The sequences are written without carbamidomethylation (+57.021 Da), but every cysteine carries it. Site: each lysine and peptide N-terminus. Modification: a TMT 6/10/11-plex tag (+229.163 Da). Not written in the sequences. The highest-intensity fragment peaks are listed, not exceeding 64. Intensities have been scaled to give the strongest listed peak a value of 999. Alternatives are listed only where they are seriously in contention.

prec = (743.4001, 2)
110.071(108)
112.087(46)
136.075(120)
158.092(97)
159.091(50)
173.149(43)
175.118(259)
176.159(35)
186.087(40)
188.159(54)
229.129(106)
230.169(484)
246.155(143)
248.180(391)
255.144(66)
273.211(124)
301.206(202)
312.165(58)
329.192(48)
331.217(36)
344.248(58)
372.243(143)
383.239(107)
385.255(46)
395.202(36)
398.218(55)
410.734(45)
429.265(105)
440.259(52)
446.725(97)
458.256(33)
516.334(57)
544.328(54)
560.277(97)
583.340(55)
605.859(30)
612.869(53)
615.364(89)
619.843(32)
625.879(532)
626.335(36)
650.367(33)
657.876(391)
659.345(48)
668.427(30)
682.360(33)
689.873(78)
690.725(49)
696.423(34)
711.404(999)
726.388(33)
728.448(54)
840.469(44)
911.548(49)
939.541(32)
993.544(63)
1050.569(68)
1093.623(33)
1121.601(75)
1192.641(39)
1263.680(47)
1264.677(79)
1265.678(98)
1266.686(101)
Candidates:
#1 AAGPGLGSVAM(ox)GPR (prob. 0.99)
PTMs: oxidation on M11
Calculated mass: 1484.7972 Da
Error: -7.8 ppm
Share of listed intensity explained: 47%
Protein: AT-rich interactive domain-containing protein 1A (Arid1a, A2BH40)
Protein's organism: Mus musculus
Residues the ladder does not order: P4-G5, G7-S8, A10-M11, G12-P13
Annotated peaks: 112.09 is immonium R-NH3, 158.09 is y1-NH3, 175.12 is y1, 230.17 is intact tag, 255.14 is y2-NH3, 273.21 is a1, 301.21 is b1, 312.17 is y3-NH3, 329.19 is y3, 344.25 is a2, 372.24 is b2, 429.27 is b3, 583.34 is b5, 668.43 is a6, 696.42 is b6, 711.40 is parent-CH4SO^2+, 726.39 is y8-CH4SO, 840.47 is b8, 911.55 is a9, 939.54 is b9, 993.54 is y11-CH4SO, 1050.57 is y12-CH4SO, 1093.62 is b11-CH4SO, 1121.60 is y13-CH4SO

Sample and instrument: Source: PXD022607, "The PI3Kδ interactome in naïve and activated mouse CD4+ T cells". Taxonomy: Mus musculus. Affinity purification of biotin-tagged PI3K p110δ from primary mouse CD4+ T cells, compared with control purifications from BirA-only mice, identifies the p110δ interactome. Purifications from unstimulated and TCR-stimulated cells were compared, and the interactome of naïve CD4+ T cells was compared with that of IL-2-expanded T cell blasts. Three independent experiments were TMT10plex-labelled and pooled. Sample conditions: material: CD4+ T cell blasts; extract: streptavidin affinity purification; mixed: p110δ-AviTag vs control pull-down, unstimulated vs TCR-stimulated. Cleavage enzyme: trypsin. The measurements used Q Exactive Plus as the mass spectrometer and HCD for fragmentation.